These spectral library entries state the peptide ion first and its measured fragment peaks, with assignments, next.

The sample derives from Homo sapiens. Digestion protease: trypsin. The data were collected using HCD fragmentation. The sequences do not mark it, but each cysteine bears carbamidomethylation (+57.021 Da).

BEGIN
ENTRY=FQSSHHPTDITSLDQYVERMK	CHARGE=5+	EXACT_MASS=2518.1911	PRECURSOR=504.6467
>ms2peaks
101.071,11 [immonium Q] 102.055,27 [immonium E] 110.071,18 [immonium H] 120.081,100 [immonium F] 129.102,20 [y(1)-H2O]
133.061,11 136.075,38 [immonium Y] 137.116,18 147.112,12 [y(1)] 165.102,18
173.128,26 [SL-CO internal] 201.123,22 [SL internal] 217.081,8 [TD internal] 244.092,12 [DQ internal] 276.134,14 [b(2)]
427.268,11 467.224,11 468.735,16 [y(7)-NH3++] 477.246,9 [y(7)++] 491.266,9
510.789,15 519.224,68 [b(9)++] 534.759,34 [y(8)++] 561.769,10 562.269,12
563.296,14 [y(4)] 567.330,19 575.763,21 [b(10)++] 591.301,17 [y(9)++] 595.364,10
617.284,17 [b(11)-H2O++] 631.849,10 634.818,32 [y(10)++] 651.800,13 660.803,11 [b(12)-H2O++]
662.365,15 [y(5)] 685.343,8 [y(11)++] 700.331,14 762.308,10 825.427,18 [y(6)]
END
Probability correct: 99%

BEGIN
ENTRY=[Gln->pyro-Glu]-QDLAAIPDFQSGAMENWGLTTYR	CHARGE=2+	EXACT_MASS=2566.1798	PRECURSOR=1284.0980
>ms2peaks
101.643,3 138.055,19 168.065,7 204.086,19 213.086,5 [PD internal]
215.125,3 227.139,3 234.554,3 246.572,4 274.091,8
305.965,3 313.205,3 338.183,5 [y(2)] 340.149,17 [b(3)] 366.138,12
383.192,6 [a(4)] 411.186,85 [b(4)] 480.240,3 482.224,76 [b(5)] 488.214,4 [PDFQ internal]
540.274,7 [y(4)] 703.306,5 710.379,7 [y(6)] 978.414,5 986.938,22 [y(17)++]
1010.503,8 [y(8)] 1043.467,4 1044.475,4 1139.538,7 [y(9)] 1270.580,5 [y(10)]
1398.641,12 [y(12)] 1485.656,16 [y(13)] 1555.629,5 1613.702,8 1697.585,6
1760.760,5 1761.788,5 1972.890,100 [y(17)] 1973.865,81 1974.829,13
END
Probability correct: 99%